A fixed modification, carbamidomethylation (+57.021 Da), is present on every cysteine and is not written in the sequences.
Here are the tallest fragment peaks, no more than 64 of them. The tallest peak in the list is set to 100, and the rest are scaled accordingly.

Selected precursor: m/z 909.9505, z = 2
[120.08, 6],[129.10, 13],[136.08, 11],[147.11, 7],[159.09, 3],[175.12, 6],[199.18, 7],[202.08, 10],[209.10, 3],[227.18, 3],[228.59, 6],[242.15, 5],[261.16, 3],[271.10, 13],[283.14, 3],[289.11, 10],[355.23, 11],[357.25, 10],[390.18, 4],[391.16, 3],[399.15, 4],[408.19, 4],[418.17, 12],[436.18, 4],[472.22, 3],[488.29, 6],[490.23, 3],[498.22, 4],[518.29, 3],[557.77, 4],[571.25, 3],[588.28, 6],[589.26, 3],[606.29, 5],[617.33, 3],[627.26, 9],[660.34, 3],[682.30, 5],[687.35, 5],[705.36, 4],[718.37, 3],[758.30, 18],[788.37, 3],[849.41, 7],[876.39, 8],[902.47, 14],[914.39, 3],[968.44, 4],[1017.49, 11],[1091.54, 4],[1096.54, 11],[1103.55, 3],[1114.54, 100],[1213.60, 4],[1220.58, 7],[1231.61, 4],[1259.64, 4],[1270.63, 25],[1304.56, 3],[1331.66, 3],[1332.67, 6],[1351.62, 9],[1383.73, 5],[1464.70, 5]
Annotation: y1+ (147.11) | y3+ (357.25) | y4+ (488.29) | y5+ (617.33) | y8+ (902.47) | y9+ (1017.49) | y10+ (1114.54) | y10++ (557.77) | y11+ (1213.60) | y12+ (1270.63) | y13+ (1383.73) | b2+ (202.08) | b3+ (289.11) | b4+ (436.18) | b6+ (606.29) | b7+ (705.36) | y1-H2O+ (129.10) | y10-H2O+ (1096.54) | b3-H2O+ (271.10) | b4-H2O+ (418.17) | b6-H2O+ (588.28) | b6-NH3+ (589.26) | b7-H2O+ (687.35) | a4+ (408.19) | internal PN[Deamidated]GE (399.15) | internal PN[Deamidated]GEV (498.22) | internal PN[Deamidated]GEVE (627.26) | F immonium (120.08)
Match: SNSFIGVPN[Deamidated]GEVEMPLK
Conf.: very strong
Close rivals: n/a
Modifications: deamidation on N9; Chemical formula: C80H127N19O27S; Bond coverage: 12 of 16; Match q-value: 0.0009; Observed mass: 1817.886 Da; Stretches of unproven order: S1-N2, G10-V12, P15-L16

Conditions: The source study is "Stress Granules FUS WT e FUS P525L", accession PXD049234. Taxon: Homo sapiens. The sample: material: stress granule immunoprecipitate; genotype: FUS P525L; treatment: anti-GFP pull-down (GFP-G3BP1); stress: sodium arsenite 0.5 mM. The proteins had been digested by trypsin. Instrument = Orbitrap Exploris 480; fragmentation = HCD.